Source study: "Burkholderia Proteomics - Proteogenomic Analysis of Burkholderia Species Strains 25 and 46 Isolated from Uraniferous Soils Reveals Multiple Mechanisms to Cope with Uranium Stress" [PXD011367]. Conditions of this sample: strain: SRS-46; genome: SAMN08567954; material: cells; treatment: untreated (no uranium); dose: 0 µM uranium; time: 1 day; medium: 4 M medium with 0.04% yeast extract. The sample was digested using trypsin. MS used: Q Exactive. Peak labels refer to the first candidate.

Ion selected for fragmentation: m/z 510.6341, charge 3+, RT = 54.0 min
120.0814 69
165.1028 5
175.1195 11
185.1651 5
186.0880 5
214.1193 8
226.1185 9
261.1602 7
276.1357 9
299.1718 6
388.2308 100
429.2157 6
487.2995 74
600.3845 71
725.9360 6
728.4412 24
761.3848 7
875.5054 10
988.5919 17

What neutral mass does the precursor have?
1528.880 Da = 3 × (m/z − 1.00728).

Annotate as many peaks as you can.
175.1195 y1 +R, 388.2308 y4 +GGV, 487.2995 y5 +V, 600.3845 y6 +L, 728.4412 y7 +Q, 875.5054 y8 +F, 988.5919 y9 +L, 429.2157 b5, 226.1185 b3-H2O, 186.0880 int NA, 214.1193 int VN, 261.1602 int LF, 276.1357 int FQ, 299.1718 int NAI, 120.0814 immonium F

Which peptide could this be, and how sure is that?
GSVNAILFQLVGGVR
Certainty: confident
Runners-up: none

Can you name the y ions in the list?
y1, y4, y5, y6, y7, y8 and y9.

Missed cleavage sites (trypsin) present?
Missed cleavages: none.

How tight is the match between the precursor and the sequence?
theoretical_mz=510.6315; error=+5.2 ppm.